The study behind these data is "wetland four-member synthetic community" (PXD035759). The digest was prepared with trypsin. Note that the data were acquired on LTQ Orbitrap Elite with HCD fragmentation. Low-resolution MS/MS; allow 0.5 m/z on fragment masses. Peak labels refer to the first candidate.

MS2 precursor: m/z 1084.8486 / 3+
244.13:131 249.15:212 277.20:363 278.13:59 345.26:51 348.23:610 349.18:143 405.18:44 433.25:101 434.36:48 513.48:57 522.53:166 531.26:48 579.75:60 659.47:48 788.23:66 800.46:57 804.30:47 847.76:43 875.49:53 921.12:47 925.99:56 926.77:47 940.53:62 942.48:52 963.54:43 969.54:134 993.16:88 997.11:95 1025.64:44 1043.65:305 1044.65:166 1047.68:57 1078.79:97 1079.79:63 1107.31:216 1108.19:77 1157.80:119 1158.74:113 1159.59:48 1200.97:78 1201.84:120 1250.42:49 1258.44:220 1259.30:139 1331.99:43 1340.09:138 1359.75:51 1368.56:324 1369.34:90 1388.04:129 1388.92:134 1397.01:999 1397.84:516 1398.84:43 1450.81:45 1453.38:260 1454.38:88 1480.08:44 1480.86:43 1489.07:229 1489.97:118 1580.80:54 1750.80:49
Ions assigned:
- 244.13: y2
- 249.15: a2
- 277.20: b2
- 345.26: y3
- 348.23: b3
- 433.25: a4
- 522.53: y9²⁺
- 531.26: y4
- 579.75: y10²⁺
- 659.47: y5
- 788.23: b15²⁺
- 875.49: y7
- 940.53: y16²⁺
- 969.54: y26³⁺
- 993.16: y27³⁺
- 997.11: y17²⁺
- 1025.64: y9-H2O
- 1043.65: y9
- 1044.65: y9 13C
- 1078.79: y18²⁺
- 1107.31: y19²⁺
- 1157.80: y20²⁺
- 1200.97: y21²⁺
- 1258.44: y22²⁺
- 1340.09: y23²⁺
- 1368.56: y24²⁺
- 1388.04: y25-H2O²⁺ or y25-NH3²⁺
- 1397.01: y25²⁺
- 1450.81: y12
- 1453.38: y26²⁺
- 1489.07: y27²⁺
Shortlist: {"IYAIGGYNSTGYLNSVEEYDPATDKWTPK": "99%"}
Monoisotopic mass: 3251.5299 Da | Error: -1.8 ppm | Matched intensity: 68% | Bonds covered: 21 of 28 | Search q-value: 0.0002